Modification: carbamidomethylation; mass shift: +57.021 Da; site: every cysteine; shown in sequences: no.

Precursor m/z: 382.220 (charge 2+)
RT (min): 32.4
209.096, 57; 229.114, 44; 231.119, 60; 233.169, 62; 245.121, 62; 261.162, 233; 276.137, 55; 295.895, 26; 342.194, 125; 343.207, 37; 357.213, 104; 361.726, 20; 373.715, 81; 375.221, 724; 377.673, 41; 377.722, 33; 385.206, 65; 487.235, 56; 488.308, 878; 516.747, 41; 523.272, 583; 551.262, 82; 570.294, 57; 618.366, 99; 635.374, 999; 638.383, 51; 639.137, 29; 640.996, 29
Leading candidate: GAFIIDK
Chance of being right: 90%
Other candidates: n/a
Mods: none; Elemental formula: C36H58N8O10; Share of listed intensity explained: 65%; Backbone bonds with an ion: 3 of 6; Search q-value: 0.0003; Precursor neutral mass: 762.425 Da; Residues the ladder does not order: G1-A2, I5-K7
Ion assignments: 375.221 = y3 +IDK, 488.308 = y4 +I, 635.374 = y5 +F, 276.137 = b3 +GAF, 357.213 = y3-H2O, 373.715 = precursor-NH3++, 261.162 = int FI

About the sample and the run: For digestion, trypsin was used. For these measurements the instrument was timsTOF Pro.